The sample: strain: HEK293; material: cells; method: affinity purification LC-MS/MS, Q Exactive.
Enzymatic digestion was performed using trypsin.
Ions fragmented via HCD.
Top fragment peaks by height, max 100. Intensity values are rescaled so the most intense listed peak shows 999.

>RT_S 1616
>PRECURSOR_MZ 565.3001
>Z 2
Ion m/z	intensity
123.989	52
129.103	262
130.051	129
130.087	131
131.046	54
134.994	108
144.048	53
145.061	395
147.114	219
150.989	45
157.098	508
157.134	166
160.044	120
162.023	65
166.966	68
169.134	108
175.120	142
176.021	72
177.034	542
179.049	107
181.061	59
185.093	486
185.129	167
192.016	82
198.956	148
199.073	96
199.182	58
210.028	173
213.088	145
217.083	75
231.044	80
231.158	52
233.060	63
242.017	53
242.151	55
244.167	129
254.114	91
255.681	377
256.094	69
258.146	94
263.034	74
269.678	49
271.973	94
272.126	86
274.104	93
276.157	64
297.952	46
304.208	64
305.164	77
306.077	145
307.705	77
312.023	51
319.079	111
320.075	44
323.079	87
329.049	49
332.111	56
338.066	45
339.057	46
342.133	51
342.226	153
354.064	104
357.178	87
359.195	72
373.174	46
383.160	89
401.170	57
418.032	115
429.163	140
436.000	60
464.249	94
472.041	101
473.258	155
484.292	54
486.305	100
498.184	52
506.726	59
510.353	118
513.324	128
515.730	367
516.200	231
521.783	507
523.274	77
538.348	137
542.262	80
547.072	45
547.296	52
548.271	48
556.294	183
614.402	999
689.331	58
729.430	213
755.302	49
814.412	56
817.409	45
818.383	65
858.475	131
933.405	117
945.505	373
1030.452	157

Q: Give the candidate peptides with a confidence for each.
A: SPSEDPLTRK
Confidence in the match: confident, 99%

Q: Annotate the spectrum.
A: 129.103 is y1-18 | 130.087 is y1-17 | 147.114 is y1 | 157.098 is a2 | 185.093 is b2 | 254.114 is b3-18 | 272.126 is b3 | 307.705 is y5(2+) | 332.111 is SED internal | 342.133 is EDP internal | 373.174 is a4 | 383.160 is b4-18 | 401.170 is b4 | 429.163 is PSED internal | 464.249 is y8-18(2+) | 473.258 is y8(2+) | 498.184 is b5-18 | 516.200 is b5 | 521.783 is y9(2+) | 556.294 is p-18(2+) | 614.402 is y5 | 729.430 is y6 | 858.475 is y7 | 945.505 is y8

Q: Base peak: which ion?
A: The signal at m/z 614.402 corresponds to y5, namely the last 5 residues (PLTRK), charge 1+.

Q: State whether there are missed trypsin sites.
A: 1 missed: after R9.